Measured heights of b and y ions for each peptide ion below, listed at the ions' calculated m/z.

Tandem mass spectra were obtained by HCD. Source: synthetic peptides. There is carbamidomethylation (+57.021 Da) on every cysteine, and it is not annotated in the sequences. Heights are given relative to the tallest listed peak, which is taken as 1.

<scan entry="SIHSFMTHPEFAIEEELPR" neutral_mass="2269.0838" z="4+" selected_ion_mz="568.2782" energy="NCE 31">
<mzs>136.589 175.119 193.132 201.123 272.172 322.174 338.182 385.256 402.689 425.214 471.219 514.298 543.257 552.290 572.283 584.266 586.271 643.341 657.800 693.319 703.323 749.861 772.384 784.391 804.371 814.382 878.904 885.468 941.430 943.425 956.505 1038.483 1314.594 1385.631</mzs>
<intensities>0.038 0.487 0.076 0.169 1.000 0.011 0.360 0.826 0.016 0.128 0.055 0.736 0.026 0.041 0.023 0.382 0.060 0.745 0.610 0.866 0.066 0.076 0.373 0.006 0.097 0.105 0.015 0.071 0.169 0.022 0.023 0.003 0.012 0.026</intensities>
<ion>"y2++" "y1+" "y3++" "b2+" "y2+" "y5++" "b3+" "y3+" "b7++" "b4+" "b8++" "y4+" "b14+++" "y9++" "b5+" "b10++" "b15+++" "y5+" "b11++" "b12++" "b6+" "b13++" "y6+" "y13++" "b7+" "b14++" "b15++" "y7+" "b8+" "b16++" "y8+" "b9+" "b11+" "b12+"</ion>
</scan>

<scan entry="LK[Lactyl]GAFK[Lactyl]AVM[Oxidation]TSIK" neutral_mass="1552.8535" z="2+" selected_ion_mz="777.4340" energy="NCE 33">
<mzs>147.113 260.197 314.207 347.229 371.229 395.229 430.747 442.266 448.277 483.270 556.805 589.334 595.312 647.839 694.380 720.892 765.417 789.451 860.488 959.556 965.534 1112.602 1183.639 1240.661 1294.671</mzs>
<intensities>0.133 0.069 0.668 0.129 0.655 0.017 0.015 0.234 0.195 0.021 0.025 0.104 0.329 0.027 0.257 0.111 0.578 0.045 0.052 0.038 0.341 0.392 0.139 1.000 0.024</intensities>
<ion>"y1+" "y2+" "b2+" "y3+" "b3+" "b6++" "b7++" "b4+" "y4+" "y8++" "y9++" "b5+" "y5+" "b11++" "y6+" "y12++" "y7+" "b6+" "b7+" "b8+" "y8+" "y9+" "y10+" "y11+" "b11+"</ion>
</scan>

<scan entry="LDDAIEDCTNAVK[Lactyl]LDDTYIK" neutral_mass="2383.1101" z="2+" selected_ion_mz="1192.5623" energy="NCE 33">
<mzs>147.113 229.118 260.197 344.145 415.182 423.260 524.308 528.266 639.335 754.362 867.446 1067.562 1166.630 1237.667 1351.710 1452.758</mzs>
<intensities>0.215 0.206 0.179 0.820 1.000 0.202 0.293 0.118 0.247 0.398 0.436 0.567 0.237 0.157 0.143 0.093</intensities>
<ion>"y1+" "b2+" "y2+" "b3+" "b4+" "y3+" "y4+" "b5+" "y5+" "y6+" "y7+" "y8+" "y9+" "y10+" "y11+" "y12+"</ion>
</scan>

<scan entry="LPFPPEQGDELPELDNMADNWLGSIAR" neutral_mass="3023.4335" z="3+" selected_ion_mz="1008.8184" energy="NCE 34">
<mzs>175.119 211.144 503.294 616.378 1102.564 1110.510 1223.594</mzs>
<intensities>1.000 0.218 0.153 0.275 0.319 0.280 0.433</intensities>
<ion>"y1+" "b2+" "y5+" "y6+" "y10+" "b10+" "b11+"</ion>
</scan>

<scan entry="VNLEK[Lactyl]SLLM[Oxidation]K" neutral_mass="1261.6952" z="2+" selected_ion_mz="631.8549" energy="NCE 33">
<mzs>147.113 214.119 294.148 327.203 372.200 404.236 407.232 456.245 468.757 520.316 525.299 607.348 743.393 807.464 936.507 1049.591 1163.634</mzs>
<intensities>0.194 1.000 0.379 0.152 0.023 0.029 0.267 0.040 0.016 0.129 0.074 0.432 0.021 0.481 0.465 0.387 0.120</intensities>
<ion>"y1+" "b2+" "y2+" "b3+" "b6++" "y6++" "y3+" "b4+" "y7++" "y4+" "y8++" "y5+" "b6+" "y6+" "y7+" "y8+" "y9+"</ion>
</scan>

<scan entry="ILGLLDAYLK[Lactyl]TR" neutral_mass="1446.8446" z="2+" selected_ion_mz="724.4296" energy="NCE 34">
<mzs>175.119 227.175 276.167 284.197 397.281 476.283 510.365 589.367 611.346 752.430 823.467 938.494 1051.578 1164.662 1221.684 1334.768</mzs>
<intensities>0.192 0.430 0.083 0.888 0.161 0.148 0.011 0.206 0.033 0.310 0.632 0.936 0.810 0.110 1.000 0.099</intensities>
<ion>"y1+" "b2+" "y2+" "b3+" "b4+" "y3+" "b5+" "y4+" "y10++" "y5+" "y6+" "y7+" "y8+" "y9+" "y10+" "y11+"</ion>
</scan>

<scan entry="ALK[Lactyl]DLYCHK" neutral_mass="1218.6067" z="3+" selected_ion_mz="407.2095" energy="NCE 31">
<mzs>142.589 147.113 185.128 222.605 250.639 284.172 385.245 468.728 500.271 518.250 574.792 607.266 613.356 776.419</mzs>
<intensities>0.049 1.000 0.461 0.001 0.042 0.769 0.390 0.032 0.425 0.018 0.076 0.011 0.084 0.011</intensities>
<ion>"y2++" "y1+" "b2+" "y3++" "b4++" "y2+" "b3+" "b7++" "b4+" "y7++" "y8++" "y4+" "b5+" "b6+"</ion>
</scan>

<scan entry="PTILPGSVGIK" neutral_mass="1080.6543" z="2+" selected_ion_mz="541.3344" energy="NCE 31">
<mzs>147.113 199.108 260.197 312.192 317.218 329.200 416.287 425.276 560.340 579.350 657.393 765.451 770.477 822.472 883.561 984.609</mzs>
<intensities>0.150 0.427 0.019 0.357 0.091 0.085 0.025 0.085 0.057 0.006 1.000 0.007 0.283 0.003 0.272 0.167</intensities>
<ion>"y1+" "b2+" "y2+" "b3+" "y3+" "y7++" "y4+" "b4+" "y6+" "b6+" "y7+" "b8+" "y8+" "b9+" "y9+" "y10+"</ion>
</scan>

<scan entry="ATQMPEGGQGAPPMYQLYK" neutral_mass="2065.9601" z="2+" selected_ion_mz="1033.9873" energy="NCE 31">
<mzs>147.113 301.151 310.176 423.260 432.191 529.244 551.319 658.286 714.382 715.308 772.329 818.395 845.423 883.916 900.388 942.475 947.945 957.409 1028.447 1039.528 1110.565 1167.587 1295.645 1352.667 1353.593 1409.688 1538.731 1635.784 1644.714 1766.824</mzs>
<intensities>0.081 0.505 0.116 0.100 0.105 0.022 0.078 0.013 0.049 0.023 0.011 0.238 0.008 0.084 0.036 0.051 0.001 0.007 0.065 1.000 0.066 0.168 0.008 0.028 0.005 0.071 0.019 0.248 0.002 0.024</intensities>
<ion>"y1+" "b3+" "y2+" "y3+" "b4+" "b5+" "y4+" "b6+" "y5+" "b7+" "b8+" "y15++" "y6+" "y16++" "b9+" "y7+" "y17++" "b10+" "b11+" "y8+" "y9+" "y10+" "y11+" "y12+" "b14+" "y13+" "y14+" "y15+" "b16+" "y16+"</ion>
</scan>